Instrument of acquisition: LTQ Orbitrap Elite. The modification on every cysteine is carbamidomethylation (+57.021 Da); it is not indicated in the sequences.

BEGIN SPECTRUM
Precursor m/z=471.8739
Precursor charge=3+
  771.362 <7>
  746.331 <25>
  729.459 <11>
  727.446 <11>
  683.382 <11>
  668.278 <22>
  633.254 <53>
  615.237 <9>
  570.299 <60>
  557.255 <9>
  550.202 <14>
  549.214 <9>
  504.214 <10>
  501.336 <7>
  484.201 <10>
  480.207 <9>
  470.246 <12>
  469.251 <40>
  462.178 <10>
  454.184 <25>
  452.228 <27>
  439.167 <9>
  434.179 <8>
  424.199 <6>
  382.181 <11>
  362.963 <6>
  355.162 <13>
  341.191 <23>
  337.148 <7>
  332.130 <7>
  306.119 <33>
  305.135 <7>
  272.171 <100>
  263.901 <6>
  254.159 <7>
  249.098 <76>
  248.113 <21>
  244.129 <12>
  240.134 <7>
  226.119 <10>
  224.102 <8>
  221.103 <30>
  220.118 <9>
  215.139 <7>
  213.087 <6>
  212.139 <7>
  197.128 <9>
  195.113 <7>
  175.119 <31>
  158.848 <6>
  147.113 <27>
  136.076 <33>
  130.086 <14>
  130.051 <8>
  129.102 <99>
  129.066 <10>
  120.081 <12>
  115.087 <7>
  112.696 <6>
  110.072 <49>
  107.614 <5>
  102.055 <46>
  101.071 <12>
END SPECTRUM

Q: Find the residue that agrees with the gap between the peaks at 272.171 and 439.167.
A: The gap is 166.996, which matches serine (S) with phosphorylation, residue mass 166.998.

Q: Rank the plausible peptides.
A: KDEMELTQS(+79.97)PR
Reliability: 99%
Not ruled out: none

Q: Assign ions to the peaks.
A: 175.12 [y1], 272.17 [y2], 439.17 [y3], 668.28 [y5], 244.13 [b2], 504.21 [b4], 633.25 [b5], 746.33 [b6], 424.20 [b7²⁺], 254.16 [y2-H2O], 341.19 [y3-H3PO4], 469.25 [y4-H3PO4], 549.21 [y4-H2O], 550.20 [y4-NH3], 570.30 [y5-H3PO4], 683.38 [y6-H3PO4], 382.18 [y6-H2O²⁺], 226.12 [b2-H2O], 355.16 [b3-H2O], 615.24 [b5-H2O], 101.07 [Imm-Q], 102.06 [Imm-E]

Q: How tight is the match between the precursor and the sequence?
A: Taking 471.8742 as the calculated m/z, the error equals -0.6 ppm.

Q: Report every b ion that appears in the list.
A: b2, b4, b5, b6 and b7.

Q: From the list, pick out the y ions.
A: y1, y2, y3 and y5.